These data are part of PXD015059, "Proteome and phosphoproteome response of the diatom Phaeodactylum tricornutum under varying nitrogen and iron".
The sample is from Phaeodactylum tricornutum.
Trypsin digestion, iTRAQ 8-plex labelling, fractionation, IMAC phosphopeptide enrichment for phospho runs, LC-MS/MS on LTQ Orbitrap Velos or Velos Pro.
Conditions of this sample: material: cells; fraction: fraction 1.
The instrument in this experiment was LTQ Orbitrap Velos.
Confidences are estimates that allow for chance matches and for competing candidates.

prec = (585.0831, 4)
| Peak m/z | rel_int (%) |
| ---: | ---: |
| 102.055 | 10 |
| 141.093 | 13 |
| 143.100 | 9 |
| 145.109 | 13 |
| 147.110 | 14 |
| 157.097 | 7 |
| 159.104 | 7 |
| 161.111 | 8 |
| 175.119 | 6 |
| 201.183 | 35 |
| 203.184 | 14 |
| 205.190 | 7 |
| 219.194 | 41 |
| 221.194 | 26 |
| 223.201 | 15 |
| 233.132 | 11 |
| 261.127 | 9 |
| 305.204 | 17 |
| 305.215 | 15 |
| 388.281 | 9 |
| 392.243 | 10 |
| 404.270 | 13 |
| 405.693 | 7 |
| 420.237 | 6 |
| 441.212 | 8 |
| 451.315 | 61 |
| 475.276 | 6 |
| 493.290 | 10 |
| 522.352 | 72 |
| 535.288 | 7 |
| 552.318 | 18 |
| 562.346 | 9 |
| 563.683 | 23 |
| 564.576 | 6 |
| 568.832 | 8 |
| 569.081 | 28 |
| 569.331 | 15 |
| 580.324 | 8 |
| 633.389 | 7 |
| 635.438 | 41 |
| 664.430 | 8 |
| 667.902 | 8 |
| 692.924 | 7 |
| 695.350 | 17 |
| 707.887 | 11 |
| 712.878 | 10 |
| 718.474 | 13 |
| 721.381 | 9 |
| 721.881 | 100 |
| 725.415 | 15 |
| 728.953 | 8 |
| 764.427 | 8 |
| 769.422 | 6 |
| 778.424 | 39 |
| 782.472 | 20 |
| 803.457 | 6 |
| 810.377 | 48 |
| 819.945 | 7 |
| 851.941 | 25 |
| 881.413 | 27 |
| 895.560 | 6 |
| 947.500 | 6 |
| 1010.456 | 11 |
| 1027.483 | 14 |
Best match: [iTRAQ8plex]-STSDDAEK[iTRAQ8plex]LM[Oxidation]IAK[iTRAQ8plex] (99%)
Elemental formula: C79[13C]21H173N24[15N]3O33S
Theoretical neutral mass: 2336.3025 Da
Explained intensity: 60%
Bonds covered: 12 of 12
Peak labels: immonium E (102.055); internal LM[Oxidation]-CO (233.132); internal LM[Oxidation] (261.127); cleaved tag (305.215); b1 (392.243); y1 (451.315); b2-H2O (475.276); b2 (493.290); y2 (522.352); internal EK[iTRAQ8plex] (562.346); precursor-CH4SO^4 (569.081); precursor-CH4SO^4 iso1 (569.331); b3 (580.324); internal AEK[iTRAQ8plex] (633.389); y3 (635.438); y6^2 (664.430); b4 (695.350); b8-H2O^2 (712.878); y4-CH4SO (718.474); b8^2 (721.881); y7^2 (728.953); b9-H2O^2 (769.422); b9^2 (778.424); y4 (782.472); b5 (810.377); b10^2 (851.941); b6 (881.413); y5 (895.560); b7 (1010.456)